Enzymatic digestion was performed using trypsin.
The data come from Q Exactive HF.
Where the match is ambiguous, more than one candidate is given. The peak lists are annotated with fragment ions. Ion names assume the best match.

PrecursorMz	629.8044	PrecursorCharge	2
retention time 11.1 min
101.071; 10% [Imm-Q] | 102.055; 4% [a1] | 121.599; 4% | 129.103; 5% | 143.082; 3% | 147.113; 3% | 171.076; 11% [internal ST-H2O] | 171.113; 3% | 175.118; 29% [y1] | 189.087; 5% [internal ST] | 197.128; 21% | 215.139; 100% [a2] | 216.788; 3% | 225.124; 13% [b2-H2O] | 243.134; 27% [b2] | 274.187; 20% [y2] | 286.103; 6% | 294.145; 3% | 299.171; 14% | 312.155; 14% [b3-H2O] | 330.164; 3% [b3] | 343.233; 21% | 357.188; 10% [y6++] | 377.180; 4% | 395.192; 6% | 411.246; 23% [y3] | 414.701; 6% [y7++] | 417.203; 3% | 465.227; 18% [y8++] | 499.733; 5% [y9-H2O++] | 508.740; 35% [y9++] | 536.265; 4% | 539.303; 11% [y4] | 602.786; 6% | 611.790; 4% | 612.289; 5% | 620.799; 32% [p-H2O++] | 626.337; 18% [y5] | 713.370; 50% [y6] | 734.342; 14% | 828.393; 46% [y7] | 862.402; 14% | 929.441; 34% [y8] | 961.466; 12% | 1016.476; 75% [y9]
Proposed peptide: ELSTDSSQHVR
P(correct): 0.99
Modifications: none
Elemental formula: C50H83N17O21
Calculated mass: 1257.5949 Da
Precursor mass error: -0.6 ppm
Intensity explained: 79%
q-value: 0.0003
Measured neutral mass: 1257.594 Da